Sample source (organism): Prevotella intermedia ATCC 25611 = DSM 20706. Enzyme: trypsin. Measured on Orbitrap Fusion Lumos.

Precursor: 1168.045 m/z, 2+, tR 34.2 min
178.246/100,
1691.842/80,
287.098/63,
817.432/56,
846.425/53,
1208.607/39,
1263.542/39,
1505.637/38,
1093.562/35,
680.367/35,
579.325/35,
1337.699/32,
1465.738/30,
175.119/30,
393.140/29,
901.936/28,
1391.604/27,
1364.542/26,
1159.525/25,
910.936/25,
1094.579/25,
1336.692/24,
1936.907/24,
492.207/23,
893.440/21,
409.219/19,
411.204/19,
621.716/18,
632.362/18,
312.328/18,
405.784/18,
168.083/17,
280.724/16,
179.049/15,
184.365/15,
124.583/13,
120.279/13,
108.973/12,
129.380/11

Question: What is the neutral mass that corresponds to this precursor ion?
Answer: Subtract 1.00728 from the m/z and multiply the result by 2: 2334.075 Da.

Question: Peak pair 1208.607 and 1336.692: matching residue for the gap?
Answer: The spacing comes out at 128.085. That corresponds to lysine (K), residue mass 128.095.

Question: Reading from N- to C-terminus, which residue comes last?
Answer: Arginine, symbol R.

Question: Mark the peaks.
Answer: [(1691.84, "y14+"), (287.10, "b3+"), (817.43, "y7+"), (846.43, "y14++"), (1208.61, "y10+"), (1093.56, "y9+"), (680.37, "y6+"), (579.33, "y5+"), (1337.70, "y11+ M+1"), (1465.74, "y12+"), (175.12, "y1+"), (901.94, "y15-H2O++"), (1159.53, "precursor-NH3++"), (910.94, "y15++"), (1336.69, "y11+"), (409.22, "y3+")]

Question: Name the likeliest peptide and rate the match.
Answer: {"DGNIDEPEEKDLYHTGIYAR": "99%"}

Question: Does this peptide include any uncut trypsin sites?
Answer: After K10; 1 in total.

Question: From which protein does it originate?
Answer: Lon protease (lon, A0A2M8TTH5), residues 75 to 94.

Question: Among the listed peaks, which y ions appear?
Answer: y1, y3, y5, y6, y7, y9, y10, y11, y12, y14 and y15.

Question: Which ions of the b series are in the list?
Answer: b3.